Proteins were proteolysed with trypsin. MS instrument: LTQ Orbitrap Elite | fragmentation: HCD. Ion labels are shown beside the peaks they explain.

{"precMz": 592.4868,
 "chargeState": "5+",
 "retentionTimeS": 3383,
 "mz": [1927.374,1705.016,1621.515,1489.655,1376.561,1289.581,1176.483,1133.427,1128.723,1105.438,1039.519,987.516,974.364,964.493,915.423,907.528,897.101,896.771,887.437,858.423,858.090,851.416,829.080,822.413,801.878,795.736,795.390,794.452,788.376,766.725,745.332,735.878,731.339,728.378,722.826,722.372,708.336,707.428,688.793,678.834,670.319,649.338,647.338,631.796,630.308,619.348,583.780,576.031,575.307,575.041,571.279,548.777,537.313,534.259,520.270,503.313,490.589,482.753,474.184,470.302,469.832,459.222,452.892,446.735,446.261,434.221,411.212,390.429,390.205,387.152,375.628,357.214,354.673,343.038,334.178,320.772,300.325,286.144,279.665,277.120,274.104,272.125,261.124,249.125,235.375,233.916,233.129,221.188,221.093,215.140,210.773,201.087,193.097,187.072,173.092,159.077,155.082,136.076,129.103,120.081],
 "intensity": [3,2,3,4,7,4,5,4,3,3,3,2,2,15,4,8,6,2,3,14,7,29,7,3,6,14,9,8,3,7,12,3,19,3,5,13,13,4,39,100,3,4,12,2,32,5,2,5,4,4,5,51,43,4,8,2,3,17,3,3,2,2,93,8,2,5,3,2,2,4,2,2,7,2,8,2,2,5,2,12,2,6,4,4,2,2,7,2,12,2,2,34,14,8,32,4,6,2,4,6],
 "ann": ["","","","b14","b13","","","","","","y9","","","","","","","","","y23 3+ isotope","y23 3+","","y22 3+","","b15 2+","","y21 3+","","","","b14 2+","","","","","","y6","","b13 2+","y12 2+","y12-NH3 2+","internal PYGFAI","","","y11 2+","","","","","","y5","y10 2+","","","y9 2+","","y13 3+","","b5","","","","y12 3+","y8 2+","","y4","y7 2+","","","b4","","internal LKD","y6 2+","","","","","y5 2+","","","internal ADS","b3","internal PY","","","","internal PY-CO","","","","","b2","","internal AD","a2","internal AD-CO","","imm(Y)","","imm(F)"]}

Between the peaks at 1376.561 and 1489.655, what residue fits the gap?
The spacing of 113.094 matches leucine or isoleucine (L/I), whose residue mass is 113.084.

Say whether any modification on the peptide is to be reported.
The answer is no.

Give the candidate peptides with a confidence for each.
AEADSTSDENLKDLLPYGFAIHHAGMR, probability 99%
Another precursor seems to contribute: GYIEFEDAIK [z=2] - 221.093: b2 | 334.178: b3 | 446.261: y4 | 575.307: y5 | 722.372: y6 | 851.416: y7 | 964.493: y8